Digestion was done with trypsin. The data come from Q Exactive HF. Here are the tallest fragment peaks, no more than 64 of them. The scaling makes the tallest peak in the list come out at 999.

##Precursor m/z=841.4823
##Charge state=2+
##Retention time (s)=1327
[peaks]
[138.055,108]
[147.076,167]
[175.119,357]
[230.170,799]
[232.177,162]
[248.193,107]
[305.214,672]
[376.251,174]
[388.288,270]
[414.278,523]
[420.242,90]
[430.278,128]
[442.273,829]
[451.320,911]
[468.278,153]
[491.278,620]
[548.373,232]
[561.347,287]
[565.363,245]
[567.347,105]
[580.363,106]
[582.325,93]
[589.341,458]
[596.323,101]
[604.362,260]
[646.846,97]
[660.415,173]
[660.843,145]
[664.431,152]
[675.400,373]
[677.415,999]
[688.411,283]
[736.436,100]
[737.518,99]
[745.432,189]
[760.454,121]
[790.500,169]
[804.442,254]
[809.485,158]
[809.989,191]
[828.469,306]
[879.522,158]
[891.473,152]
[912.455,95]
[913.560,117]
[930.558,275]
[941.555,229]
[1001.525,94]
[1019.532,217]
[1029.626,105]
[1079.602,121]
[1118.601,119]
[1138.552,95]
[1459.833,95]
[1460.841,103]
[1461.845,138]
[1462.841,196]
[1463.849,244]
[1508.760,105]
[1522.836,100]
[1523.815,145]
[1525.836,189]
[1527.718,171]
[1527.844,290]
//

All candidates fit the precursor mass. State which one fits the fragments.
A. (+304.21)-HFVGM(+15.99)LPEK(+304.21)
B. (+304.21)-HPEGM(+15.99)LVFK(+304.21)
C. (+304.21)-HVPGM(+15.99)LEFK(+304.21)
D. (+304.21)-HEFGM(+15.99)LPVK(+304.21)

Selected: A, (+304.21)-HFVGM(+15.99)LPEK(+304.21). Matched b and y ions by option: 8 for A, 2 for B, 2 for C and 2 for D.

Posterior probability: 99%
Fragment annotation: y3 (677.415); y1 (451.320); b1 (442.273); whole tag (305.214); a1 (414.278); b2 (589.341); b5-CH4SO (828.469); a2 (561.347); b3 (688.411); y6-CH4SO (930.558); b6-CH4SO (941.555); precursor-CH4SO^2+i (809.989); b4 (745.432); a3 (660.415); y4 (790.500); precursor-CH4SO^2 (809.485); y2 (580.363); y7-CH4SO (1029.626)
Probably mixed in: (+304.21)-ADIAESQVNK(+304.21) (2+, m/z 841.98): b2 (491.278); y2 (565.363); b3 (604.362); y3 (664.431); b4 (675.400); b5 (804.442); y5 (879.522); b6 (891.473); b7 (1019.532); y7 (1079.602); b8 (1118.601)